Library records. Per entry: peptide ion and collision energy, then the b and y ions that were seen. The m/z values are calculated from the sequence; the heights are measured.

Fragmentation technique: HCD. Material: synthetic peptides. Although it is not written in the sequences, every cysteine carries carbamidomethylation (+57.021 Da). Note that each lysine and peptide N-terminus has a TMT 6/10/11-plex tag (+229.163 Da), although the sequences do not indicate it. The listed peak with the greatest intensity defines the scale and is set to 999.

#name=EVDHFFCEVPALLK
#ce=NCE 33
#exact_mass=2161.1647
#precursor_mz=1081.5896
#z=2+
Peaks
359.21;200 b1
376.28;529 y1
458.28;170 b2
489.36;260 y2
573.31;969 b3
602.44;120 y3
647.29;110 b8++
696.83;100 b9++
710.37;300 b4
770.53;999 y5
795.44;50 y11++
857.44;260 b5
869.60;140 y6
902.49;40 y13++
998.64;40 y7
1004.50;200 b6
1158.68;140 y8
1164.53;50 b7
1293.58;170 b8
1305.74;160 y9
1392.65;210 b9
1452.81;80 y10
1589.87;60 y11
$$$$

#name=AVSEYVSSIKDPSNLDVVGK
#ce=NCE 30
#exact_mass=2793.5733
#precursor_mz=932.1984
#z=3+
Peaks
301.21;154 b1
376.28;154 y1
400.28;77 b2
433.30;230 y2
532.37;77 y3
631.43;154 y4
761.95;154 b10++
779.41;77 b5
815.48;77 y11++
819.46;999 b11++
878.48;77 b6
911.50;77 b13++
959.06;77 y14++
968.53;77 b14++
1082.58;230 b16++
1090.12;77 y16++
1157.67;538 y9
1198.16;77 y18++
1272.70;77 y10
$$$$

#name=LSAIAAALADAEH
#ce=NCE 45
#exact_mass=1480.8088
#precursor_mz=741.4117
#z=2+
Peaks
156.08;999 y1
285.12;50 y2
343.25;120 b1
356.16;40 y3
430.29;250 b2
471.18;20 y4
501.32;470 b3
614.41;370 b4
685.44;430 b5
756.48;310 b6
827.52;200 b7
940.60;20 b8
1126.67;10 b10
$$$$

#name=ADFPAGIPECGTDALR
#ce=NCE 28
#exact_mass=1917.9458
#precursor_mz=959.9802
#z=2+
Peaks
175.12;190 y1
288.20;30 y2
301.21;140 b1
359.24;430 y3
416.23;999 b2
474.27;20 y4
563.30;410 b3
575.31;10 y5
632.34;50 y6
660.36;50 b4
731.39;120 b5
788.41;330 b6
792.37;140 y7
901.50;470 b7
921.41;20 y8
1018.46;509 y9
1127.59;60 b9
1131.55;40 y10
1188.57;120 y11
1259.60;90 y12
1287.62;10 b10
1356.66;549 y13
1503.73;370 y14
1560.72;70 b13
1618.75;70 y15
1631.76;10 b14
1744.84;40 b15
$$$$

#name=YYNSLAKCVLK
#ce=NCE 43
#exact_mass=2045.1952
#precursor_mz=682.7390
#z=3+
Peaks
376.28;999 y1
393.23;759 b1
489.36;549 y2
553.36;130 y5++
556.30;320 b2
588.43;230 y3
588.88;100 y6++
645.42;50 y7++
649.88;180 b7++
670.34;290 b3
688.94;80 y8++
729.89;190 b8++
745.96;120 y9++
748.46;380 y4
757.37;360 b4
779.43;90 b9++
827.49;120 y10++
835.97;50 b10++
870.46;220 b5
941.49;210 b6
1176.75;60 y6
$$$$

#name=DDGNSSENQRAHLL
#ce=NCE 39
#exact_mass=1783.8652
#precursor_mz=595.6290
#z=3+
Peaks
132.10;60 y1
245.19;170 y2
345.20;240 b1
460.22;380 b2
517.25;370 b3
534.28;90 y9++
609.38;60 y5
631.29;549 b4
666.80;999 b10++
702.32;539 b11++
718.32;210 b5
737.44;60 y6
770.85;639 b12++
805.35;100 b6
851.48;140 y7
934.40;110 b7
980.53;70 y8
1048.44;40 b8
1067.56;60 y9
$$$$

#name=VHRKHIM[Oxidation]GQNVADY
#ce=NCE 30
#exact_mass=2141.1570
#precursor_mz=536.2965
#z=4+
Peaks
182.08;420 y1
297.11;330 y2
368.15;20 y3
459.62;10 b7+++
521.31;100 b9+++
559.32;999 b10+++
592.35;669 b11+++
616.03;599 b12+++
654.37;889 b13+++
838.48;60 b10++
$$$$

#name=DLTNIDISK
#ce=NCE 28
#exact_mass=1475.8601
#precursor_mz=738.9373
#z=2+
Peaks
345.20;481 b1
376.28;407 y1
458.28;333 b2
463.31;333 y2
559.33;259 b3
576.39;962 y3
691.42;444 y4
786.46;296 b5
804.50;148 y5
901.48;999 b6
918.55;185 y6
1014.57;111 b7
1019.59;222 y7
1101.60;111 b8
$$$$

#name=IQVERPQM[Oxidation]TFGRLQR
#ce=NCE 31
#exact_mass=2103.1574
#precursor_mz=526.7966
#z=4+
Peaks
175.12;999 y1
388.73;999 y6++
428.27;999 b5++
471.31;500 b2
540.82;500 b7++
625.33;999 y10++
644.02;500 b14+++
$$$$

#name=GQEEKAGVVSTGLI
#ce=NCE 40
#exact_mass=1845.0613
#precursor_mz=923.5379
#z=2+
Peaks
132.10;30 y1
245.19;60 y2
287.19;120 b1
415.25;110 b2
544.29;170 b3
579.83;999 b7++
629.36;959 b8++
673.34;210 b4
678.90;470 b9++
722.41;290 b10++
772.94;100 b11++
801.45;280 b12++
857.99;40 b13++
1030.59;70 b5
1101.63;80 b6
1158.65;90 b7
1257.72;50 b8
1356.79;20 b9
$$$$